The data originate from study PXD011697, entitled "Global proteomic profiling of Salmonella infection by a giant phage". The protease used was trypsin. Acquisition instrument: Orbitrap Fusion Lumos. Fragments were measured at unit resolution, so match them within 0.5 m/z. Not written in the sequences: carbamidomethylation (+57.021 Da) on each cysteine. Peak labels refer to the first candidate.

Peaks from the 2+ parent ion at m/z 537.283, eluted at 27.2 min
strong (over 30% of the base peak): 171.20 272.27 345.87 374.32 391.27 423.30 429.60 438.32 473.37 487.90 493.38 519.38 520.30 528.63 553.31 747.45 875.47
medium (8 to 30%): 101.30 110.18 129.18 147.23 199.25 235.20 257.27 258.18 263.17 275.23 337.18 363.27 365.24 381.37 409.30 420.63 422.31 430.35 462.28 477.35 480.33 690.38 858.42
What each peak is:
747.45 → y7
171.20 → a2
875.47 → y8
438.32 → y8^2
553.31 → y5
487.90 → y9^2
345.87 → y6^2
391.27 → y3-H2O
528.63 → precursor-H2O^2
374.32 → y7^2
272.27 → y2
690.38 → y6
409.30 → y3
199.25 → b2
365.24 → y7-H2O^2
110.18 → imm H
858.42 → y8-NH3
Suggested sequence: VVQGHGSHPR (0.99)
PTMs: none
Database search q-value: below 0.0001
Measured neutral mass: 1072.551 Da